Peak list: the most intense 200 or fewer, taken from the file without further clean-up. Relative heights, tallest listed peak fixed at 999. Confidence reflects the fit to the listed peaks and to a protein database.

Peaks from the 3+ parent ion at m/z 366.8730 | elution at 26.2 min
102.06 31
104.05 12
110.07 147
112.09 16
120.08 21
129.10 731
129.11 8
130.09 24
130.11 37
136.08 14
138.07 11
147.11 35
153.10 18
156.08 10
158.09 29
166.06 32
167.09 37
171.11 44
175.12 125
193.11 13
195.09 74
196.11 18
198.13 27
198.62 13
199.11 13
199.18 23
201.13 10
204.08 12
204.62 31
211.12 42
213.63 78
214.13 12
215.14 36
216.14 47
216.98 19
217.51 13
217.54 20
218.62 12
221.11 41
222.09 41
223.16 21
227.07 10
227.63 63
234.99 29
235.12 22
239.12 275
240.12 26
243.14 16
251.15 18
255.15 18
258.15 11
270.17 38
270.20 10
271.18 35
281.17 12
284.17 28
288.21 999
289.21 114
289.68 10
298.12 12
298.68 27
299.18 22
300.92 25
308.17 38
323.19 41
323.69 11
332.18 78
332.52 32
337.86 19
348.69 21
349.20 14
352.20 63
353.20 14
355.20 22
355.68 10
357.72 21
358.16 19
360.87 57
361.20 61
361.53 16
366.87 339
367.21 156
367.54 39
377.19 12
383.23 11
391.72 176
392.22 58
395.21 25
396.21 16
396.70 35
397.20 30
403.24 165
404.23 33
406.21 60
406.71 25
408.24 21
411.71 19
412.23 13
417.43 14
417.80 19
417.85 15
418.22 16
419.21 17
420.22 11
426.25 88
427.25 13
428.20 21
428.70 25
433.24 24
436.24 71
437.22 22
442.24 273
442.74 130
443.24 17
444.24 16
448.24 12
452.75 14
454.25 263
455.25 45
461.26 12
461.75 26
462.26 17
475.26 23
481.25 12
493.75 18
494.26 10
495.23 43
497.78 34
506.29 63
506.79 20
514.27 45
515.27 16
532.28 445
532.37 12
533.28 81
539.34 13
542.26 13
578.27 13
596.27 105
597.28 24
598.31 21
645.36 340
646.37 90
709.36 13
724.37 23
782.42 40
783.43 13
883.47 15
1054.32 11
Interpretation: SKTHIEDLR, probability 99%
PTMs: none
Precursor mass error: +12.9 ppm
Explained intensity: 69%
Cleavages seen: 8 of 8
From protein: DNA topoisomerase 4 subunit A (parC, A0AAW9JUK9)
Neutral mass: 1097.597 Da
Annotated peaks: 102.06 = Imm-E; 110.07 = Imm-H; 112.09 = Imm-R-NH3; 129.11 = Imm-R; 158.09 = y1-NH3; 175.12 = y1; 198.13 = b2-H2O; 199.11 = b2-NH3; 211.12 = internal-TH-CO; 215.14 = internal-IE-CO; 216.14 = b2; 218.62 = b4-H2O++; 221.11 = internal-TH-H2O; 223.16 = internal-HI-CO; 227.63 = b4++; 239.12 = internal-TH; 240.12 = internal-TH iso1; 243.14 = internal-IE; 251.15 = internal-HI; 271.18 = y2-NH3; 284.17 = b5++; 288.21 = y2; 289.21 = y2 iso1; 299.18 = b3-H2O; 323.19 = y5++; 323.69 = y5++ iso1; 337.86 = y8+++; 348.69 = b6++; 352.20 = internal-THI; 358.16 = internal-IED; 360.87 = prec-H2O+++; 361.20 = prec-NH3+++; 361.53 = prec-NH3+++ iso1; 366.87 = prec+++; 367.21 = prec+++ iso1; 367.54 = prec+++ iso2; 391.72 = y6++; 392.22 = y6++ iso1; 403.24 = y3; 406.21 = b7++; 406.71 = b7++ iso1; 426.25 = a4; 427.25 = a4 iso1; 433.24 = y7-H2O++; 436.24 = b4-H2O; 437.22 = b4-NH3; 442.24 = y7++; 442.74 = y7++ iso1; 443.24 = y7++ iso2; 454.25 = b4; 455.25 = b4 iso1; 481.25 = internal-THIE; 495.23 = internal-HIED; 497.78 = y8-NH3++; 506.29 = y8++; 506.79 = y8++ iso1; 514.27 = y4-H2O; 515.27 = y4-H2O iso1; 532.28 = y4; 533.28 = y4 iso1; 645.36 = y5; 646.37 = y5 iso1; 782.42 = y6; 783.43 = y6 iso1; 883.47 = y7

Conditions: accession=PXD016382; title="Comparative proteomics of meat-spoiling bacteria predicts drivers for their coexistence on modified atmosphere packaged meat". Conditions of this sample: material: bacterial cells; medium: meat simulation medium; time: exponential growth phase. For digestion, trypsin was used. Instrument: Q Exactive HF-X; fragmentation: HCD.